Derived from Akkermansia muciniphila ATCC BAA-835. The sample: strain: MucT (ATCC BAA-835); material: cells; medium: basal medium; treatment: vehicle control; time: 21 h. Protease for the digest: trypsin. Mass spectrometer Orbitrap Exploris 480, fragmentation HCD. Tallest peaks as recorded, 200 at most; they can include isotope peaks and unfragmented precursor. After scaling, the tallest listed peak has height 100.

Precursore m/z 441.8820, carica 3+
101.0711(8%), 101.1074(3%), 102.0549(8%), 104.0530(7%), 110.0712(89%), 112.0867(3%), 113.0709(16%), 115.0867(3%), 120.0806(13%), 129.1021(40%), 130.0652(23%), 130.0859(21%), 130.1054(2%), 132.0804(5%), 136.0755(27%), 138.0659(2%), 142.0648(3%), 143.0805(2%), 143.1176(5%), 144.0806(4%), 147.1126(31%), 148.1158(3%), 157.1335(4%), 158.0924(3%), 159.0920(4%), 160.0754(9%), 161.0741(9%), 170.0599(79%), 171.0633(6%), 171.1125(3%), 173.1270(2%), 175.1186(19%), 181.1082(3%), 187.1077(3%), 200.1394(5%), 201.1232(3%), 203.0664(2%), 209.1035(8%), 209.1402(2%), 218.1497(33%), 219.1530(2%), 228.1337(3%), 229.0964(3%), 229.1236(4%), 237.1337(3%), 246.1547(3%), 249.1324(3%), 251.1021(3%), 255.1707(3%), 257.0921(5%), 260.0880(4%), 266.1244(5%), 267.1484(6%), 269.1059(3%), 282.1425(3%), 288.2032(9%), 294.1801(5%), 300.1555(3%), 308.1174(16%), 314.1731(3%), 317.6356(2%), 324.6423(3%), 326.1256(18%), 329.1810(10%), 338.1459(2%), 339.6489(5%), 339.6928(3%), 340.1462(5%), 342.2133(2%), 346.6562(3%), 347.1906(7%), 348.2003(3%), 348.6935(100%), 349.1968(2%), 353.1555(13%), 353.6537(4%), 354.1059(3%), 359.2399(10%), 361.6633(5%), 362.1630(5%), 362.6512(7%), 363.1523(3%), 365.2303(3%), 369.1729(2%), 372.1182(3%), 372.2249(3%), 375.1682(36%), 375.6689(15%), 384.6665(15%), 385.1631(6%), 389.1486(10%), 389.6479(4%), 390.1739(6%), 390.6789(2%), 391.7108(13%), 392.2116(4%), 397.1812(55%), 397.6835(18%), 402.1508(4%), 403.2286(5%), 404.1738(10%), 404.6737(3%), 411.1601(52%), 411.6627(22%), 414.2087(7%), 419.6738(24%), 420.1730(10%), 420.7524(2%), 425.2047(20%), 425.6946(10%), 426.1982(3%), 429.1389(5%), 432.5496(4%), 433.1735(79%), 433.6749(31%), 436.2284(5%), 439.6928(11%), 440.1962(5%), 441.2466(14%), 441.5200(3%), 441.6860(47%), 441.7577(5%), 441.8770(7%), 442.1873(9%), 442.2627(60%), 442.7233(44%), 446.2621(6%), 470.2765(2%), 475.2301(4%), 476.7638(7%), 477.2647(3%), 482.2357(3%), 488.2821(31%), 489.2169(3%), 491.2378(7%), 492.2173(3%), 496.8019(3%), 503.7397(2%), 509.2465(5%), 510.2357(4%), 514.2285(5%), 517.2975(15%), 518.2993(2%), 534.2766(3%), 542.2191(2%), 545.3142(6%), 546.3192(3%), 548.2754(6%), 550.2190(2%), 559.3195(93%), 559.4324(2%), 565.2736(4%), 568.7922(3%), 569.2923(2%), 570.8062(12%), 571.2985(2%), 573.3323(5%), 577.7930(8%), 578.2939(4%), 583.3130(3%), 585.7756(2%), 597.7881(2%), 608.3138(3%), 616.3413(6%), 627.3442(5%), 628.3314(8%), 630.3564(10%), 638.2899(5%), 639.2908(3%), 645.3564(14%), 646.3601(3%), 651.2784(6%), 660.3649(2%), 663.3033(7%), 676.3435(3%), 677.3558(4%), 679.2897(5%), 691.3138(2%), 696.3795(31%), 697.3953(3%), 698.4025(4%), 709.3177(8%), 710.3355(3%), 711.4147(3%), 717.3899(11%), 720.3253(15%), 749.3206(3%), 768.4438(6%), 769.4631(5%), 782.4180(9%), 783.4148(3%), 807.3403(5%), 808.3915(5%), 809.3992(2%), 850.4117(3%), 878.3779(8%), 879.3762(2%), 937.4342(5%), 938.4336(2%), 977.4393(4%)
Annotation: -
Likeliest peptide: no peptide assigned